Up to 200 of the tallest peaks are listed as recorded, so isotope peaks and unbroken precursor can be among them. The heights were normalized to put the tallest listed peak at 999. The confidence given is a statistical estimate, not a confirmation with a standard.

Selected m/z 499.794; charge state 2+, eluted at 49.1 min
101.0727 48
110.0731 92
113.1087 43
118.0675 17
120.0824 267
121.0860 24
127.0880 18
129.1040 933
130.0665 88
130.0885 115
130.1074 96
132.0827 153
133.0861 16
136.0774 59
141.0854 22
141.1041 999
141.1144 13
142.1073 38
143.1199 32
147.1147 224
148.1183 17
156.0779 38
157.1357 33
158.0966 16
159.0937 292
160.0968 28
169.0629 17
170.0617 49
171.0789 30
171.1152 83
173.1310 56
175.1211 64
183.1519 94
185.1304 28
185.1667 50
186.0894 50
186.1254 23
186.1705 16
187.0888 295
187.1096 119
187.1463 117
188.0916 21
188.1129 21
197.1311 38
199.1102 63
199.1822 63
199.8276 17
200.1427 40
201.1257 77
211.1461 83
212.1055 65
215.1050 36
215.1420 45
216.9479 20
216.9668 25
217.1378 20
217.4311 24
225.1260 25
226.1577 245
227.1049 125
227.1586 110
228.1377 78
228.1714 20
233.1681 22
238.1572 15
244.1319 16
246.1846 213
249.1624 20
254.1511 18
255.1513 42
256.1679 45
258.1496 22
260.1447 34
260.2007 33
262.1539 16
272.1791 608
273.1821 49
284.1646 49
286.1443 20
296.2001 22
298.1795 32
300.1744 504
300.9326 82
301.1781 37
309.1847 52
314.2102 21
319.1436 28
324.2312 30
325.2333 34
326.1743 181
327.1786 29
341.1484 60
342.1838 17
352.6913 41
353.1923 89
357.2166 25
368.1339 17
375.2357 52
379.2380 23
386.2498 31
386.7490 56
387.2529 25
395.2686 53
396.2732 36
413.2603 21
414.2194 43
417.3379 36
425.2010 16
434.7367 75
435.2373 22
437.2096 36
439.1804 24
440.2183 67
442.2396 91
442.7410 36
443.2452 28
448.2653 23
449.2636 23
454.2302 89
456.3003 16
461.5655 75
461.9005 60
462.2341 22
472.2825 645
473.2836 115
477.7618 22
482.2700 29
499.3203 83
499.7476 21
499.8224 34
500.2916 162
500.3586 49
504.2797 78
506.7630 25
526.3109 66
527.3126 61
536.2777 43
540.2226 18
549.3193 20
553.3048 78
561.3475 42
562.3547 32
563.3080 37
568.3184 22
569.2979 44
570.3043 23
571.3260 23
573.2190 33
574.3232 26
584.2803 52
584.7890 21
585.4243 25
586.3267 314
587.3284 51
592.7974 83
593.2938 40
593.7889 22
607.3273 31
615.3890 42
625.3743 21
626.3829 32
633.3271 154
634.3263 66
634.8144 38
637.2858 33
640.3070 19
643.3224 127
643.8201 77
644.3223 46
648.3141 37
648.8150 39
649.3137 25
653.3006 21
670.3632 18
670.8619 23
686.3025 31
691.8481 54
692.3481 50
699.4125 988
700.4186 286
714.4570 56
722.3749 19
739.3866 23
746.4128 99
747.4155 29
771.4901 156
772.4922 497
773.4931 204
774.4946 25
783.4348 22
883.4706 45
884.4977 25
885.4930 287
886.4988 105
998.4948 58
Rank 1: LWLNPEVK
Match probability: 99%
Lower-ranked matches: none
PTMs: none
Calculated monoisotopic mass: 997.5597 Da
Intensity explained: 41%
Bond coverage: 6 of 7
Measured neutral mass: 997.573 Da
Peaks accounted for: [(129.1040, "y1-H2O"), (130.0885, "y1-NH3"), (130.1074, "y1-H2O isotope"), (147.1147, "y1"), (148.1183, "y1 isotope"), (159.0937, "imm(W)"), (160.0968, "imm(W) isotope"), (228.1714, "y2-H2O"), (246.1846, "y2"), (272.1791, "a2"), (273.1821, "a2 isotope"), (300.1744, "b2"), (301.1781, "b2 isotope"), (326.1743, "internal PEV"), (327.1786, "internal PEV isotope"), (341.1484, "internal NPE"), (357.2166, "y3-H2O"), (413.2603, "b3"), (414.2194, "internal WLN"), (434.7367, "y7-NH3++"), (435.2373, "y7-NH3++ isotope"), (440.2183, "internal NPEV"), (472.2825, "y4"), (473.2836, "y4 isotope"), (568.3184, "y5-H2O"), (569.2979, "y5-NH3"), (570.3043, "y5-NH3 isotope"), (586.3267, "y5"), (587.3284, "y5 isotope"), (607.3273, "b5-NH3"), (699.4125, "y6"), (700.4186, "y6 isotope"), (885.4930, "y7"), (886.4988, "y7 isotope")]

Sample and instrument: Conditions of this sample: material: bacterial cells; medium: meat simulation medium; time: exponential growth phase. For digestion, trypsin was used. These are HCD spectra acquired on Q Exactive HF-X.